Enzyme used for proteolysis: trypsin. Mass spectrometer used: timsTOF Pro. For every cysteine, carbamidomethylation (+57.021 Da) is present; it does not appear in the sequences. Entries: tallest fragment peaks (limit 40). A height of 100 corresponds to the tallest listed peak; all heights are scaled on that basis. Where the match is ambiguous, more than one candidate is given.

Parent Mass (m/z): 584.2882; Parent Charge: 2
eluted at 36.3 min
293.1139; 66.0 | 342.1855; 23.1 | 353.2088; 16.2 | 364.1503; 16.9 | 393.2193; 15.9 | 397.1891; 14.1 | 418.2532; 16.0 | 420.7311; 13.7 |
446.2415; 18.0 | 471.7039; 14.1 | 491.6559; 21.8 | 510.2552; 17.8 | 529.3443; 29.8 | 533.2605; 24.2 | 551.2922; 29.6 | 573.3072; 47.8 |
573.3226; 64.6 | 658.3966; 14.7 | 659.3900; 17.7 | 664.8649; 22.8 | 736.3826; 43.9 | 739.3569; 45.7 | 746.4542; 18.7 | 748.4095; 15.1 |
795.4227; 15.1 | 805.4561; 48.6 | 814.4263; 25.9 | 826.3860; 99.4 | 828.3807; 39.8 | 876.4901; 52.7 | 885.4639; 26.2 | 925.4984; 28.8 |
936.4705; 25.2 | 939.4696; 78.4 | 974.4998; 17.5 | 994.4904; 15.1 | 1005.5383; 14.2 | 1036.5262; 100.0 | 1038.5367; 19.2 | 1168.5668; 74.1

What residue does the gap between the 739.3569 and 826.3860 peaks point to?
The spacing comes out at 87.0291. That corresponds to serine (S), residue mass 87.0320.

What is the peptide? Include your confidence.
MPLSGMTGFAR, probability 99%

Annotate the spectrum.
[(1036.53, "y10"), (826.39, "y8"), (939.47, "y9"), (739.36, "y7"), (551.29, "y5"), (342.19, "b3"), (510.26, "y10-NH3 2+"), (393.22, "y3")]
Further peaks fit a co-eluting peptide: YEAFEAAVLR (2+, m/z 584.80): b2 293.11, b3 364.15, y5 529.34, y7 805.46, y8 876.49, b9 994.49, y9 1005.54